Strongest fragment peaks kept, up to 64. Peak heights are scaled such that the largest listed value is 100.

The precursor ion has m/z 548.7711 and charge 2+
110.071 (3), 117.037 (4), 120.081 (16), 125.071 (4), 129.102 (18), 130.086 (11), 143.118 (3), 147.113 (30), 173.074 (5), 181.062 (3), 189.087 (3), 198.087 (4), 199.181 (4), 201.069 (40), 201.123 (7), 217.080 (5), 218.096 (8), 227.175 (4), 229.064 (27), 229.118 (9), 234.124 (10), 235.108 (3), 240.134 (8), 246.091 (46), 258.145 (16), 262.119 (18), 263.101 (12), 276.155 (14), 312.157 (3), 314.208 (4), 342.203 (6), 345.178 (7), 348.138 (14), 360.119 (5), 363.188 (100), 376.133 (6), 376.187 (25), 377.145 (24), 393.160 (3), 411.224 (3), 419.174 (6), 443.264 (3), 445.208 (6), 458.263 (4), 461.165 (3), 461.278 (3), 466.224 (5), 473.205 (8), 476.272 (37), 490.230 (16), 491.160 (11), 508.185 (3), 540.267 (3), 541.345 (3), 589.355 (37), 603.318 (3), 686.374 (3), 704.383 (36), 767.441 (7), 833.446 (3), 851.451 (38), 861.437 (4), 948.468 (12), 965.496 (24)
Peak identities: 147.113 y1 +K; 276.155 y2 +E; 363.188 y3 +S; 476.272 y4 +I; 589.355 y5 +L; 704.383 y6 +D; 851.451 y7 +F; 965.496 y8 +N; 246.091 b2 +MN; 393.160 b3 +F; 508.185 b4 +D; 129.102 y1-H2O; 130.086 y1-NH3; 258.145 y2-H2O; 345.178 y3-H2O; 458.263 y4-H2O; 686.374 y6-H2O; 833.446 y7-H2O; 948.468 y8-NH3; 229.064 b2-NH3; 376.133 b3-NH3; 491.160 b4-NH3; 218.096 a2; 199.181 int. LI-CO; 201.123 int. IS; 227.175 int. LI; 229.118 int. DL; 234.124 int. NF-CO; 235.108 int. FD-CO; 262.119 int. NF; 263.101 int. FD; 314.208 int. LIS; 342.203 int. DLI; 376.187 int. FDL; 377.145 int. NFD; 490.230 int. NFDL; 120.081 F immonium
Possible identities:
- MNFDLISEK [0.99]
Mods: none | Theoretical neutral mass: 1095.5270 Da | Error: +0.5 ppm | Intensity explained: 80% | Measured neutral mass: 1095.528 Da

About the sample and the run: Fragmentation by HCD. Source: synthetic peptides.